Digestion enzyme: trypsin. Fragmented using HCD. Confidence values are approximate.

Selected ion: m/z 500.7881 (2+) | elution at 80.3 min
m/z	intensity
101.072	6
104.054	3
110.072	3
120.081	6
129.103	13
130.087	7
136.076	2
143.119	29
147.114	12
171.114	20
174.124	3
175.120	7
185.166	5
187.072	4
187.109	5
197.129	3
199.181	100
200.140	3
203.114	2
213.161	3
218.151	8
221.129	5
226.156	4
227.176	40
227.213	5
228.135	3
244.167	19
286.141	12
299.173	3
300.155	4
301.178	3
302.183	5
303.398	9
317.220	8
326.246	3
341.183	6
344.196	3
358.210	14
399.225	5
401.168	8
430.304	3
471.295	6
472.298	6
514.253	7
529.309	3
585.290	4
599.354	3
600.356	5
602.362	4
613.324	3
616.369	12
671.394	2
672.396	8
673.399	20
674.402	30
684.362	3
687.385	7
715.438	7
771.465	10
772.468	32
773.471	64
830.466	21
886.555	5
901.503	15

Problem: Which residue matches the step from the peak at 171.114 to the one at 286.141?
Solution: The observed gap, 115.027, agrees with the residue mass of aspartate (D), 115.027.

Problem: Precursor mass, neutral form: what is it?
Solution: In daltons, 999.562, from (m/z − 1.00728) × 2.

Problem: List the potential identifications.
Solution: VADVDALVAK [99%]

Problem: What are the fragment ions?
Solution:
129.103	y1-H2O+
130.087	y1-NH3+
143.119	a2+
147.114	y1+
171.114	b2+
200.140	y2-H2O+
218.151	y2+
286.141	b3+
300.155	int DAL
317.220	y3+
399.225	int VDAL
401.168	int ADVD
430.304	y4+
616.369	y6+
684.362	b7+
715.438	y7+
830.466	y8+
901.503	y9+

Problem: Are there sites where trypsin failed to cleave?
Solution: No missed cleavages.